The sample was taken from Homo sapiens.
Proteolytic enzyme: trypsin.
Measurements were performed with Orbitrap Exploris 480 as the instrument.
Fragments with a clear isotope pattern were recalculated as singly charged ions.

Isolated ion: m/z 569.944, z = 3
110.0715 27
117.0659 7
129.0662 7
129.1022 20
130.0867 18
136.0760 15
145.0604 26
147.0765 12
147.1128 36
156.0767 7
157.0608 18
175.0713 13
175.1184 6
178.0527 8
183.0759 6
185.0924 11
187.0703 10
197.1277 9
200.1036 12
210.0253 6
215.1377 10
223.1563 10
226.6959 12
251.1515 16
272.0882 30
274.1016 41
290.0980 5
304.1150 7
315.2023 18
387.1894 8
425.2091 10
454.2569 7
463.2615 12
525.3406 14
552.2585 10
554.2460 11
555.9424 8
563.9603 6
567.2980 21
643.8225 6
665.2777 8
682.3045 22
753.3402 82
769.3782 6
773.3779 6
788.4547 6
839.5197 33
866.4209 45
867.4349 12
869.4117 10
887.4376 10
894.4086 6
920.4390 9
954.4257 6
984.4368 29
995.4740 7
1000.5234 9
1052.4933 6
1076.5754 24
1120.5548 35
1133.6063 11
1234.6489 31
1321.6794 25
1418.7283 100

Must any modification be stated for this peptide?
No, none.

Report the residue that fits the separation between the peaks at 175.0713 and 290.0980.
The difference is 115.0267, which corresponds to aspartate (D), residue mass 115.0269.

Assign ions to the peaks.
110.0715 = H immonium, 129.1022 = y1-H2O, 130.0867 = y1-NH3, 147.0765 = a2, 147.1128 = y1, 157.0608 = b2-H2O, 175.0713 = b2, 272.0882 = b3-H2O, 290.0980 = b3, 315.2023 = y3, 525.3406 = y5, 567.2980 = y11^2, 1076.5754 = y10, 1133.6063 = y11, 1234.6489 = y12, 1321.6794 = y13, 1418.7283 = y14

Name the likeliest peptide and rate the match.
SSDPSTGPESTHPLPAK
ID confidence: 0.99

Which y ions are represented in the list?
y1, y3, y5, y10, y11, y12, y13 and y14.

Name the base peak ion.
The signal at m/z 1418.7283 is annotated y14: the last 14 residues (PSTGPESTHPLPAK), charge 1+.